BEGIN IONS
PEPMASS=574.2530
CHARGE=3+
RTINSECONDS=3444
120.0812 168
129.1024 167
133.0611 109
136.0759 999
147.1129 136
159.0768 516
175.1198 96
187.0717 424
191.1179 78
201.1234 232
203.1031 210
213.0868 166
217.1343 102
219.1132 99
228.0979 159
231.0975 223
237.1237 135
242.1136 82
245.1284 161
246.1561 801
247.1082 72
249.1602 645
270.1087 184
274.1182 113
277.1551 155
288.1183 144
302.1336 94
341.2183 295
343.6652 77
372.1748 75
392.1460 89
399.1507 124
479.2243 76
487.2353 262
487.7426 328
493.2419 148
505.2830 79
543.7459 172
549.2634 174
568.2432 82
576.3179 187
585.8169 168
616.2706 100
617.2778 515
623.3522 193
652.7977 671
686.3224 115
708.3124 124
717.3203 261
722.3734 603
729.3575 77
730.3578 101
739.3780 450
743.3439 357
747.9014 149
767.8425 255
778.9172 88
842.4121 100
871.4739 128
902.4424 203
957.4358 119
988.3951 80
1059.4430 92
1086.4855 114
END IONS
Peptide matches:
- DATEAFEDVGHSTDAR (99%)
Modified residues: none
Calculated mass: 1719.7336 Da
Error: +2.1 ppm
Bonds covered: 12 of 15
Protein match: Endoplasmic reticulum-Golgi intermediate compartment protein 3 (WBGene00113262, A0A2A6BET3)
Residues: 52-67
Neutral mass: 1719.737 Da
Ion assignments: 175.1198 (y1), 246.1561 (y2), 549.2634 (y5), 686.3224 (y6), 343.6652 (y6++), 743.3439 (y7), 372.1748 (y7++), 842.4121 (y8), 957.4358 (y9), 479.2243 (y9++), 1086.4855 (y10), 543.7459 (y10++), 617.2778 (y11++), 652.7977 (y12++), 717.3203 (y13++), 767.8425 (y14++), 187.0717 (b2), 288.1183 (b3), 708.3124 (y13-H2O++), 270.1087 (b3-H2O), 399.1507 (b4-H2O), 159.0768 (a2), 568.2432 (precursor-H2O+++), 191.1179 (int. AF-CO), 203.1031 (int. TE-CO), 213.0868 (int. TE-H2O), 219.1132 (int. AF), 231.0975 (int. TE), 302.1336 (int. ATE), 392.1460 (int. FED), 120.0812 (imm. F)

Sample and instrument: The study covers Caenorhabditis briggsae and Pristionchus pacificus. Recorded for this sample: material: whole animals (gravid adults); genotype: wild type; treatment: IgG control (rabbit IgG); time: adult; extract: immunoprecipitation. The protein sample was treated with trypsin for digestion. Acquired on Q Exactive Plus with HCD.